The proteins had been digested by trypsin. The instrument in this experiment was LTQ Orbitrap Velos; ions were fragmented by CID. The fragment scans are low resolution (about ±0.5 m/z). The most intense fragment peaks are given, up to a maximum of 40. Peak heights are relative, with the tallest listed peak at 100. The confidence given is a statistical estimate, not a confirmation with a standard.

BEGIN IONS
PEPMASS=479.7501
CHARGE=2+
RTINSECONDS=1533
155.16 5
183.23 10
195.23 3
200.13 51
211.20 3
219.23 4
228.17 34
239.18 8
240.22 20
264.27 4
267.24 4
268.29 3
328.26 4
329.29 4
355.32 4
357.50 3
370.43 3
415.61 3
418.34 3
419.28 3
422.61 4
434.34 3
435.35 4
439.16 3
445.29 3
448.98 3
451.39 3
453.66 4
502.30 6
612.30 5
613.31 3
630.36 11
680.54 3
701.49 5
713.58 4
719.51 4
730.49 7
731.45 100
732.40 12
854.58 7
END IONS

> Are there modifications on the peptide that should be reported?
Yes; a heavy SILAC label on K8.

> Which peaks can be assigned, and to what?
200.13 -> a2, 211.20 -> b2-NH3, 228.17 -> b2, 240.22 -> y2, 329.29 -> b3, 355.32 -> y3, 502.30 -> y4, 612.30 -> y5-H2O, 630.36 -> y5, 719.51 -> b6, 731.45 -> y6, 732.40 -> y6 iso1

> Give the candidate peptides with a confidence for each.
NITQFDSK(+6.02)
Conf.: secure, 99%

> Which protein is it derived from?
Uncharacterized protein YHR097C (YHR097C, P38809), residues 235 to 242.

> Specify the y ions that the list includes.
y2, y3, y4, y5 and y6.

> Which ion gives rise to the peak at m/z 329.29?
Identity of m/z 329.29: b3 - the first 3 residues (NIT), charge 1+.

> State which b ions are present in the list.
b2, b3 and b6.